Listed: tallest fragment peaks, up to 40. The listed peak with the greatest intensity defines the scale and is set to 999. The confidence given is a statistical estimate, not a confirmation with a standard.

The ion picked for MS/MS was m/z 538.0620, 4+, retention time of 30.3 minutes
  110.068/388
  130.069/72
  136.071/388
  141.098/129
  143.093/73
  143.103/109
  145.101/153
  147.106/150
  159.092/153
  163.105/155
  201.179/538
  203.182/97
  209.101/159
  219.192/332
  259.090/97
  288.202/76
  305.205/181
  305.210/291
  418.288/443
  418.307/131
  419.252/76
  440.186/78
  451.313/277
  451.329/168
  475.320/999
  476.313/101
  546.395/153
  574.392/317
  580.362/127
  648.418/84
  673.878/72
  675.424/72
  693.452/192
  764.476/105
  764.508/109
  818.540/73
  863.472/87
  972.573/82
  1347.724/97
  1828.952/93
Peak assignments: y1 +K[iTRAQ8plex] (451.31) | y2 +E (580.36) | y3 +L (693.45) | y4 +A (764.48) | y6 +AH (972.57) | y9^2 +C[Carbamidomethyl]TI (673.88) | b2 +[iTRAQ8plex]-LG (475.32) | b3 +V (574.39) | b4 +T (675.42) | a3 (546.40)
Candidate: [iTRAQ8plex]-LGVTQC[Carbamidomethyl]TIAHALEK[iTRAQ8plex]
ID confidence: 99%
PTMs: an iTRAQ 8-plex tag on the N-terminus, carbamidomethylation on C6 and an iTRAQ 8-plex tag on K14; Explained intensity: 32%; Bonds covered: 9 of 13; Observed mass: 2148.219 Da; Residues whose order the peaks leave open: L1-G2, C6-I8, A9-H10

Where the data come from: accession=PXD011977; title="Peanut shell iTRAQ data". The origin of the sample is Arachis hypogaea. Conditions of this sample: run type: fraction series; material: shell; extract: high-pH reversed-phase peptide fraction; itraq channels: mixed treatment conditions. The peptides result from digestion with trypsin. Instrument of acquisition: TripleTOF 5600.